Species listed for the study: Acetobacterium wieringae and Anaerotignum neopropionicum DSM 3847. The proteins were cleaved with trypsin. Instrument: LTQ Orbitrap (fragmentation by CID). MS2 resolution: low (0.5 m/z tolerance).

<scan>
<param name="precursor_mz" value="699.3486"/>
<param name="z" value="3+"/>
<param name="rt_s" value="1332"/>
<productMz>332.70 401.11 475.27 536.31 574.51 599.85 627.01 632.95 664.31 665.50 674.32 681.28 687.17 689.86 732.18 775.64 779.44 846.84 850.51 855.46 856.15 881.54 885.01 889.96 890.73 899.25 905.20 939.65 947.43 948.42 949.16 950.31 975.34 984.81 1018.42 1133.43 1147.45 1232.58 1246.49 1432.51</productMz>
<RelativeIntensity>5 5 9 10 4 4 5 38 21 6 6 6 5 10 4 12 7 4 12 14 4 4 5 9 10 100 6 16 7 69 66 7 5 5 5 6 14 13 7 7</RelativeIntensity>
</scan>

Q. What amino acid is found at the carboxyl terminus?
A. Lysine (K).

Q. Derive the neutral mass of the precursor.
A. From (m/z − 1.00728) × 3 we get 2095.024 Da.

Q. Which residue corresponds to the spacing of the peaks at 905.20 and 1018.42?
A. The difference is 113.22, which corresponds to leucine or isoleucine (L/I), residue mass 113.08.

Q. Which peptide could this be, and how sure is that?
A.
  SIVSC(+57.02)SDRLEVADKPYEK: 99%

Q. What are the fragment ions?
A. y(5)(2+) at 332.70; y(8)(2+) at 475.27; y(4) at 536.31; b(10)(2+) at 574.51; y(15)(3+) at 599.85; y(16)(3+) at 632.95; y(5) at 664.31; y(5) 13C at 665.50; y(11)(2+) at 674.32; y(13)(2+) at 775.64; y(6) at 779.44; y(7) at 850.51; y(14)(2+) at 855.46; y(15)-18(2+) at 889.96; y(15)(2+) at 899.25; b(8) at 905.20; y(16)-18(2+) at 939.65; y(16)(2+) at 948.42; b(17)(2+) at 975.34; b(9) at 1018.42; b(10) at 1147.45; b(11) at 1246.49; b(13) at 1432.51

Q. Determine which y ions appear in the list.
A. y4, y5, y6, y7, y8, y11, y13, y14, y15 and y16.

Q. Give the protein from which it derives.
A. Indolepyruvate oxidoreductase subunit IorA (iorA, A0ABY6HJ62, Acetobacterium wieringae), residues 167 to 184; the same sequence is also encoded elsewhere (other genes: 1).

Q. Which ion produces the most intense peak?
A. m/z 899.25, ion y(15)(2+), the last 15 residues (SCSDRLEVADKPYEK), charge 2+.

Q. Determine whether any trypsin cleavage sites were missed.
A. The missed-cleavage count is 1, with no cut after R8.